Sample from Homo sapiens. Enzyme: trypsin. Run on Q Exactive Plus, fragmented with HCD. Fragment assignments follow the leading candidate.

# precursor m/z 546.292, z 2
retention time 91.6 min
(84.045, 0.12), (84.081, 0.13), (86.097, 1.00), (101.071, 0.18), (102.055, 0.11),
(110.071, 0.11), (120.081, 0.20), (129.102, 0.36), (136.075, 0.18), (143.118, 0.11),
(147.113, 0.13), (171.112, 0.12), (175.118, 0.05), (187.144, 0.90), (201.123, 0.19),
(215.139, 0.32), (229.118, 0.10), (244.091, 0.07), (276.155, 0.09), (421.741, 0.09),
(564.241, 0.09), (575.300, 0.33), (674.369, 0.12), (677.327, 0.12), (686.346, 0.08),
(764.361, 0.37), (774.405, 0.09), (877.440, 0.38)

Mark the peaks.
* 84.045 = immonium E-H2O
* 84.081 = immonium K-NH3
* 86.097 = immonium L/I
* 102.055 = immonium E
* 129.102 = y1-H2O+
* 147.113 = y1+
* 187.144 = a2+
* 201.123 = int(LS)
* 215.139 = b2+
* 276.155 = y2+
* 564.241 = y5+
* 677.327 = y6+
* 764.361 = y7+
* 877.440 = y8+

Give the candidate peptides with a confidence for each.
TLLSLC[+57.0215]GAEK
Confidence: very high, 99%
Other candidates: none close